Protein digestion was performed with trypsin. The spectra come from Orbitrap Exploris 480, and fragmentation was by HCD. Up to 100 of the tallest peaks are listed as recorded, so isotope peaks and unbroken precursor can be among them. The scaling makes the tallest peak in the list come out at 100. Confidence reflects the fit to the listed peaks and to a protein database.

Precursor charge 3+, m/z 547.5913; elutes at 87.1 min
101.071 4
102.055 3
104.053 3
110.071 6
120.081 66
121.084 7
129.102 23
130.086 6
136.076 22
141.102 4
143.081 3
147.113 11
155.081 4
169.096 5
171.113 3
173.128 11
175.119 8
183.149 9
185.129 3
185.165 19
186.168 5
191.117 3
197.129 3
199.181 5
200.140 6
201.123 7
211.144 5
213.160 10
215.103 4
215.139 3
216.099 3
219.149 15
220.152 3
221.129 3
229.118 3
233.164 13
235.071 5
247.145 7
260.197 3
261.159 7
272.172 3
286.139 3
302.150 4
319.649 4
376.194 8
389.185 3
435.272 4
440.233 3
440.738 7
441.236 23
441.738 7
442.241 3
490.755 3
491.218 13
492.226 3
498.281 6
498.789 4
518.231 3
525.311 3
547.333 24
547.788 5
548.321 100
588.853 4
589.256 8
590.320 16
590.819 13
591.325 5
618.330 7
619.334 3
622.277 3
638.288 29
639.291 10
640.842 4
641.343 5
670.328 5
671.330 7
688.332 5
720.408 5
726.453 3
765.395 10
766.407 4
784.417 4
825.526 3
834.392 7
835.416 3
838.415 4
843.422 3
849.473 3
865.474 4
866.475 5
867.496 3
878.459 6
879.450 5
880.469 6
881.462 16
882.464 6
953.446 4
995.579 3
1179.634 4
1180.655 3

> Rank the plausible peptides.
M[+15.9949]LQEAVDSLFDNSR
Conf.: highly likely, 95%

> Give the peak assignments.
120.081: F immonium, 638.288: y5, 491.218: y4, 639.291: y5 isotope, 376.194: y3, 589.256: b5, 175.119: y1, 121.084: F immonium isotope, 670.328: b6-H2O, 688.332: b6, 838.415: y7, 953.446: y8, 101.071: Q immonium, 319.649: y5++, 389.185: b3, 102.055: E immonium, 197.129: b2-CH4SO, 518.231: b4, 492.226: y4 isotope, 104.053: M immonium, 286.139: int. AVD

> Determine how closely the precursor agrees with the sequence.
The deviation from the calculated m/z of 547.5910 is +0.5 ppm.

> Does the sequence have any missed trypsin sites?
Zero.

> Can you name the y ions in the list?
y1, y3, y4, y5, y7 and y8.

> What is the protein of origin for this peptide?
DNA-directed RNA polymerase subunit beta' (rpoC, A6LE80, Parabacteroides distasonis), residues 308 to 321 (shared; other genes: 2).